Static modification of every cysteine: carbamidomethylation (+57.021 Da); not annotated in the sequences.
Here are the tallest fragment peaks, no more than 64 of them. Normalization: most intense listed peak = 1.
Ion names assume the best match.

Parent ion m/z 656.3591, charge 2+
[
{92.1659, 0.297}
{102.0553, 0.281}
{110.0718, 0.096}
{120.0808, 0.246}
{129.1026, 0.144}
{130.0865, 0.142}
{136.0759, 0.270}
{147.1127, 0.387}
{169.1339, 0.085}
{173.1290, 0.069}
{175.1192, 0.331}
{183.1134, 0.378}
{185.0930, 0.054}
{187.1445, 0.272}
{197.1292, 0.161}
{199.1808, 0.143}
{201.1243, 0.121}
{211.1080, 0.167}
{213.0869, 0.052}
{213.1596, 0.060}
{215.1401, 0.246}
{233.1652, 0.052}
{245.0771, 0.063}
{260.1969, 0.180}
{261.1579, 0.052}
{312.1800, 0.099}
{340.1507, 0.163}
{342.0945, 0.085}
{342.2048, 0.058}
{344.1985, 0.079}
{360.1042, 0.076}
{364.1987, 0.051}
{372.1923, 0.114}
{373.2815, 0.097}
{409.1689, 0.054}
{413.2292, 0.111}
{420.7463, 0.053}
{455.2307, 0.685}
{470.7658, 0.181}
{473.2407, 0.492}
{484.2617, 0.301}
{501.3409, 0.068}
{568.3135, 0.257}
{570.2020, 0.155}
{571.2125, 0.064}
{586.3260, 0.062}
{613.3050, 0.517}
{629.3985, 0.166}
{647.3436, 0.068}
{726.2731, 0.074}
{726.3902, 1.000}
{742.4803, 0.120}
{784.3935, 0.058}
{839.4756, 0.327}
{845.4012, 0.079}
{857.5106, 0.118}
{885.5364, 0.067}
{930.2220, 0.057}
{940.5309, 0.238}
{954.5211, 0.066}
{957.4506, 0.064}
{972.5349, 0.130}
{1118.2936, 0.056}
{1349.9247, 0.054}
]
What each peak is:
| m/z | ion |
|---|---|
| 102.0553 | imm. E |
| 110.0718 | imm. H |
| 120.0808 | imm. F |
| 175.1192 | y1 |
| 187.1445 | IT-CO internal |
| 197.1292 | IT-H2O internal |
| 215.1401 | IT internal |
| 312.1800 | y2 |
| 344.1985 | a3 |
| 372.1923 | b3 |
| 413.2292 | y3 |
| 455.2307 | b4-H2O |
| 470.7658 | y8++ |
| 473.2407 | b4 |
| 484.2617 | y4 |
| 568.3135 | b5-H2O |
| 586.3260 | b5 |
| 613.3050 | y5 |
| 726.3902 | y6 |
| 839.4756 | y7 |
| 940.5309 | y8 |
ID: Q(-17.03)FITILEATHR, 0.70

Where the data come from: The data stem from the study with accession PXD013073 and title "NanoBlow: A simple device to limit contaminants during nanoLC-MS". The sample was taken from Mus musculus. Protease for the digest: trypsin. Measured on Q Exactive (HCD).